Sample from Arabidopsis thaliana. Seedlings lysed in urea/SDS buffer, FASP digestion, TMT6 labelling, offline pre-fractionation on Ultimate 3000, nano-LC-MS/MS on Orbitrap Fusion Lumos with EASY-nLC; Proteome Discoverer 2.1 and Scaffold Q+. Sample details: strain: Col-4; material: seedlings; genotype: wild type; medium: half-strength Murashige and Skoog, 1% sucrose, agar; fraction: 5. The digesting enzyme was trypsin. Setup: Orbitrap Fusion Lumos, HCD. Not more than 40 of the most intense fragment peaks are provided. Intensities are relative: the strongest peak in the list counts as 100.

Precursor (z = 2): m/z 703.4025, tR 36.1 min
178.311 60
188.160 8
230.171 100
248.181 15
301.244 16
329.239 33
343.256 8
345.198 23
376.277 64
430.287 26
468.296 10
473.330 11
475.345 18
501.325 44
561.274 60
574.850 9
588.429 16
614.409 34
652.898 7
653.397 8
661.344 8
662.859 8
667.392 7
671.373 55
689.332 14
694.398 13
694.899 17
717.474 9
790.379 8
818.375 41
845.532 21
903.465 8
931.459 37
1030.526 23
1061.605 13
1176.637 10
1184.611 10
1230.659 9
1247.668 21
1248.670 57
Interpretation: (tmt)-DTDQELVK(tmt)
Confidence: very high, 99%
PTMs: a TMT 6/10/11-plex tag on the N-terminus and a TMT 6/10/11-plex tag on K8
Calculated monoisotopic mass: 1404.7866 Da
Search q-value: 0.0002
Measured neutral mass: 1404.790 Da
What each peak is: 230.171 tag ion; 345.198 b1; 376.277 y1; 475.345 y2; 561.274 b3; 588.429 y3; 689.332 b4; 694.398 precursor-H2O++; 694.899 precursor-H2O++ 13C; 717.474 y4; 790.379 a5; 818.375 b5; 845.532 y5; 903.465 a6; 931.459 b6; 1030.526 b7; 1061.605 y7